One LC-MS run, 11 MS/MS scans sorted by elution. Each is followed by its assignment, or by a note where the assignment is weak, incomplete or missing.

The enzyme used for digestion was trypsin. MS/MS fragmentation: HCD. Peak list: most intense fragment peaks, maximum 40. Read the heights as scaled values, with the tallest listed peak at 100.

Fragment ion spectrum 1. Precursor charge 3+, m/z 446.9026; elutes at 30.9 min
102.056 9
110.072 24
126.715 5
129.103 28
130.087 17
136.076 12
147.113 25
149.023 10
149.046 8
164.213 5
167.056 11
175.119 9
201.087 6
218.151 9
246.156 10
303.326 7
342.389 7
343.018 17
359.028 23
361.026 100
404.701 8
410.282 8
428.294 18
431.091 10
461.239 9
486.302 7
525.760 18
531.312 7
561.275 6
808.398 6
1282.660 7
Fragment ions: y1 +K (147.11) | y2 +A (218.15) | y5 +LEA (531.31) | b7 (808.40) | b7 2+ (404.70) | b8 2+ +L (461.24) | b9 2+ +E (525.76) | b10 2+ +A (561.28) | y1-H2O (129.10) | y1-NH3 (130.09) | immonium E (102.06) | immonium H (110.07)
Peptide: HRPC[Carbamidomethyl]GTVLEAAK
Est. probability: 0.90
Close rivals: none close
Theoretical neutral mass: 1337.6874 Da
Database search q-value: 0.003
Neutral mass: 1337.686 Da

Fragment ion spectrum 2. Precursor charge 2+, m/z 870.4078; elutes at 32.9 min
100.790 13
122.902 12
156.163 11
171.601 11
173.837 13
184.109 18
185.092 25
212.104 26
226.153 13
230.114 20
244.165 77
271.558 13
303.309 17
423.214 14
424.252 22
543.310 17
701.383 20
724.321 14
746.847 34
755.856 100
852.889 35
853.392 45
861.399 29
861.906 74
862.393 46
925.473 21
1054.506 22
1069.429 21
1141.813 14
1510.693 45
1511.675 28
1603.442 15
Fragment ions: y2 +PK (244.17) | y5 +TPT (543.31) | y7 +SA (701.38) | y9 +SH (925.47) | y10 +E (1054.51) | y14 (1510.69) | y14 2+ (755.86) | b2 +QT (230.11) | y2-H2O (226.15) | y4-H2O (424.25) | y14-H2O 2+ (746.85) | b2-H2O (212.10) | parent-H2O 2+ (861.40) | parent-NH3 2+ (861.91)
Peptide: QTPTEEESHSATPTPK
Est. probability: 0.90
Close rivals: none close
Theoretical neutral mass: 1738.8010 Da
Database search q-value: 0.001
Neutral mass: 1738.801 Da

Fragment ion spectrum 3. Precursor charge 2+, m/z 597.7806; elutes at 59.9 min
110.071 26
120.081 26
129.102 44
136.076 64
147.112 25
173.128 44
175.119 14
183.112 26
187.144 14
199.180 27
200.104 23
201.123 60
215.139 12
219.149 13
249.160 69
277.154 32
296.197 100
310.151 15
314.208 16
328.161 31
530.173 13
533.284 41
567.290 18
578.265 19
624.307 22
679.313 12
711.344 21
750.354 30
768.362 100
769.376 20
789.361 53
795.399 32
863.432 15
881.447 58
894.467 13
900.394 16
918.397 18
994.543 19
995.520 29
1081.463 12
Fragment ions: y1 +K (147.11) | y7 (789.36) | y8 +E (918.40) | y9 +Y (1081.46) | b2 +IY (277.15) | y1-H2O (129.10) | y8-H2O (900.39) | a2 (249.16) | internal PSDDD (530.17) | immonium Y (136.08)
Peptide: IYEPSDDDLK
Est. probability: 0.85
Close rivals: none close
Theoretical neutral mass: 1193.5452 Da
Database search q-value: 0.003
Neutral mass: 1193.547 Da

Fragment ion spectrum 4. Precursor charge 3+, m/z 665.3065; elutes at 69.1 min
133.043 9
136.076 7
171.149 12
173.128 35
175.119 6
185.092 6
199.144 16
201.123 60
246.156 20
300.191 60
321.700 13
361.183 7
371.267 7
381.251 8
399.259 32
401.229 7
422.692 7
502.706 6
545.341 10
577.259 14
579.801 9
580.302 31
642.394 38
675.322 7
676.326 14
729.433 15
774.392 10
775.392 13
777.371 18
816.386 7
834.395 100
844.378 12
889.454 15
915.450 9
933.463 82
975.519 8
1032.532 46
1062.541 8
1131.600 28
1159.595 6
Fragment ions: y1 +R (175.12) | y5 (545.34) | y6 +P (642.39) | y6 2+ (321.70) | y7 +S (729.43) | y8 +C[Carbamidomethyl] (889.45) | b3 +PFR (401.23) | b7 (844.38) | b7 2+ (422.69) | b8 2+ +C[Carbamidomethyl] (502.71) | a7 (816.39) | immonium C(cam) (133.04)
Peptide: PFRPC[Carbamidomethyl]ADC[Carbamidomethyl]TC[Carbamidomethyl]SPGLLSR
Est. probability: 0.99
Close rivals: none close
Theoretical neutral mass: 1992.8968 Da
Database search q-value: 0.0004
Neutral mass: 1992.898 Da

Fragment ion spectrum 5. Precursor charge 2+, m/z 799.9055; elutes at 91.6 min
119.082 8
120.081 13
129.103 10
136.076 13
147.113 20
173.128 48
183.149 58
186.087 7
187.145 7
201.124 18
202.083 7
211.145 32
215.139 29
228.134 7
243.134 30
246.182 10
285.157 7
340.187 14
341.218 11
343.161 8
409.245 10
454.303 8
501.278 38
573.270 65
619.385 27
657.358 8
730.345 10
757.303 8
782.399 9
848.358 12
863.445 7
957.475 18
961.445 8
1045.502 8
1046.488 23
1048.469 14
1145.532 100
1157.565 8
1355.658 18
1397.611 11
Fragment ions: y1 +K (147.11) | y7 (848.36) | y8 +L (961.45) | y9 +S (1048.47) | y10 +P (1145.53) | y10 2+ (573.27) | y12 +PL (1355.66) | b2 +IE (243.13) | b3 +P (340.19) | y1-H2O (129.10) | a2 (215.14) | internal SL-CO (173.13) | internal PL-CO (183.15) | internal SL (201.12) | internal PL (211.15) | internal LN (228.13) | internal LND (343.16)
Peptide: IEPLPSLNDDDIEK selected as M+1
Est. probability: 0.99
Close rivals: none close
Theoretical neutral mass: 1596.7883 Da
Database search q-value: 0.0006
Neutral mass: 1597.796 Da (M+1 peak)

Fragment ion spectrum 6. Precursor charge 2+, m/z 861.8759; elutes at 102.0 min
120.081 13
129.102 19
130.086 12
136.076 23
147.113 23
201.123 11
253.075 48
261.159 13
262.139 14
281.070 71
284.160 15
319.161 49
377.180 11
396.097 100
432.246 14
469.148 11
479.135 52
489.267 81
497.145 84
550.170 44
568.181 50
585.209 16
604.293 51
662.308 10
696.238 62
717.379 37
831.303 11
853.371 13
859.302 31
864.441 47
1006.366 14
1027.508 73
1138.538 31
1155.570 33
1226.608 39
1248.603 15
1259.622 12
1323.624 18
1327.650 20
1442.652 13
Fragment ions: y1 +K (147.11) | y2 +D (262.14) | y3 +G (319.16) | y4 +L (432.25) | y5 +G (489.27) | y6 +D (604.29) | y7 +I (717.38) | y8 +F (864.44) | y9 +Y (1027.51) | y10 +Q (1155.57) | y11 +A (1226.61) | y12 +T (1327.65) | b2 +C[Pyro-carbamidomethyl]H (281.07) | b3 +D (396.10) | b4 +T (497.15) | b5 +A (568.18) | b6 +Q (696.24) | b7 +Y (859.30) | b8 +F (1006.37) | y1-H2O (129.10) | y1-NH3 (130.09) | y10-NH3 (1138.54) | b4-H2O (479.14) | b5-H2O (550.17) | a2 (253.08) | a4 (469.15) | a7 (831.30) | parent-NH3 2+ (853.37) | internal FI (261.16) | immonium F (120.08) | immonium Y (136.08)
Peptide: C[Pyro-carbamidomethyl]HDTAQYFIDGLGDK
Est. probability: 0.75
Close rivals: none close
Neutral mass: 1721.737 Da

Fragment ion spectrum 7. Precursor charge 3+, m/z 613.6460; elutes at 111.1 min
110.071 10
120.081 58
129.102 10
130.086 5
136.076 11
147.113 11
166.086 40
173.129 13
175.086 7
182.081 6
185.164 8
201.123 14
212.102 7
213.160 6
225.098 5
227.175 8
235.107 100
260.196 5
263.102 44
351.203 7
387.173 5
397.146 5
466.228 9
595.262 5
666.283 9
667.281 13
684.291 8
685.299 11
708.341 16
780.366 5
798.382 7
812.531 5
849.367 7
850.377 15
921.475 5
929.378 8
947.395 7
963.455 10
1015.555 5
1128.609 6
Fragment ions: y1 +K (147.11) | y3 +GF (351.20) | y4 +N[Deamidated] (466.23) | y5 +E (595.26) | y8 +NVL (921.48) | b6 (708.34) | y1-H2O (129.10) | y1-NH3 (130.09) | a2 (201.12) | immonium H (110.07) | immonium F (120.08)
Peptide: IDHNLDPLNVLEN[Deamidated]GFK
Est. probability: 0.85
Close rivals: none close
Theoretical neutral mass: 1837.9210 Da
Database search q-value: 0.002
Neutral mass: 1837.916 Da

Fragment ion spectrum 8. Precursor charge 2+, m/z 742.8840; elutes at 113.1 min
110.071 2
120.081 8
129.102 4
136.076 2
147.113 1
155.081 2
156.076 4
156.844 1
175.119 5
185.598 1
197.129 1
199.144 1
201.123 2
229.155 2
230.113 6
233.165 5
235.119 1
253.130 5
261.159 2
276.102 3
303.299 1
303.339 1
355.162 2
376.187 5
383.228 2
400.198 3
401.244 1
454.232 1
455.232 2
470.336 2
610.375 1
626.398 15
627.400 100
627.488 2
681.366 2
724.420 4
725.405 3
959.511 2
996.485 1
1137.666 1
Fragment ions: y1 +H (156.08) | y2 +P (253.13) | y3 +F (400.20) | y6 +PAI (681.37) | y8 2+ +NN (455.23) | y9 +S (996.49) | b2 +FL (261.16) | b3 +D (376.19) | y2-H2O (235.12) | a2 (233.17) | immonium H (110.07) | immonium F (120.08)
Peptide: FLDISNNPAIFPH
Est. probability: 0.95
Close rivals: none close
Theoretical neutral mass: 1483.7460 Da
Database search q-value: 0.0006
Neutral mass: 1483.753 Da

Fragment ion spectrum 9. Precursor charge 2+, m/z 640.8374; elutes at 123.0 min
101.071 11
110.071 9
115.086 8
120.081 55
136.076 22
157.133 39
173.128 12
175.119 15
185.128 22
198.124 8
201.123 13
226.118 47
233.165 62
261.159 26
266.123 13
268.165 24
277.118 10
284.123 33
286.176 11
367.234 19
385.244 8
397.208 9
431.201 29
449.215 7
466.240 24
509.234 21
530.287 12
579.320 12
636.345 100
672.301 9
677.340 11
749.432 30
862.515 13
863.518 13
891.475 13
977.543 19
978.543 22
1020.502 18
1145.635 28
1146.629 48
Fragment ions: y3 +HQF (431.20) | y5 +FV (677.34) | y7 +TL (891.48) | y8 +E (1020.50) | b2 +LF (261.16) | y2-NH3 (277.12) | a2 (233.17) | immonium Q (101.07) | immonium H (110.07) | immonium F (120.08)
Peptide: LFETLFVHQF
Est. probability: 0.75
Close rivals: none close
Neutral mass: 1279.660 Da

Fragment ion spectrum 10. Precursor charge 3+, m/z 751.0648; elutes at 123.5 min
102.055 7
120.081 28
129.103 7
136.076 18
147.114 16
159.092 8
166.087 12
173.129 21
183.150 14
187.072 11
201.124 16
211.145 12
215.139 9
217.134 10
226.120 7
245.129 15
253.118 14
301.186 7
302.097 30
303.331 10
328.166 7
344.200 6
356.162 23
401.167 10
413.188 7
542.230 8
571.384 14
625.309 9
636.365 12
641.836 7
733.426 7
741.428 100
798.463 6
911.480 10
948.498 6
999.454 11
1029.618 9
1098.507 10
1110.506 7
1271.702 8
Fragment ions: y1 +K (147.11) | y5 (571.38) | y9 (1029.62) | y11 2+ +NQ (636.37) | y13 2+ +PL (741.43) | b3 +C[Pyro-carbamidomethyl]LV (356.16) | b4 +G (413.19) | b5 +E (542.23) | y1-H2O (129.10) | a3 (328.17) | internal IP-CO (183.15) | internal GE (187.07) | internal IP (211.15) | internal LT (215.14) | internal GED (302.10) | internal VGED (401.17) | immonium E (102.06)
Peptide: C[Pyro-carbamidomethyl]LVGEDIPLNQGC[Carbamidomethyl]LKPLTIK
Est. probability: 0.40
Close rivals: none close
Neutral mass: 2250.173 Da

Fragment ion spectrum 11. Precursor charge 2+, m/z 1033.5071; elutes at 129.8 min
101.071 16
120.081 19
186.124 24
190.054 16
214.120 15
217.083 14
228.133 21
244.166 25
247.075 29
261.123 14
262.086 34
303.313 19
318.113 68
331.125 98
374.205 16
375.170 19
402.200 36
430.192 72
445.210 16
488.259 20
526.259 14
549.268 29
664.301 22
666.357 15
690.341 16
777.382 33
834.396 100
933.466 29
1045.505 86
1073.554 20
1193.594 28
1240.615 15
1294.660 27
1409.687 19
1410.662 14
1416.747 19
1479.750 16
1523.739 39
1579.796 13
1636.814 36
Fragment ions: y2 +PK (244.17) | y4 +SW[Dioxidation] (549.27) | y5 +D (664.30) | y6 +L (777.38) | y7 +G (834.40) | y8 +V (933.47) | y11 +TFL (1294.66) | y12 +D (1409.69) | y13 +N (1523.74) | y14 +I (1636.81) | b2 +TD (217.08) | b3 +N (331.13) | b4 +V (430.19) | y3-NH3 (445.21) | b5-NH3 (526.26) | a4 (402.20) | internal NV-CO (186.12) | internal NV (214.12) | internal IN (228.13) | immonium F (120.08)
Peptide: TDNVINDTFLVGLDSW[Dioxidation]PK
Est. probability: 0.90
Close rivals: none close
Theoretical neutral mass: 2065.0004 Da
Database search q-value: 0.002
Neutral mass: 2065.000 Da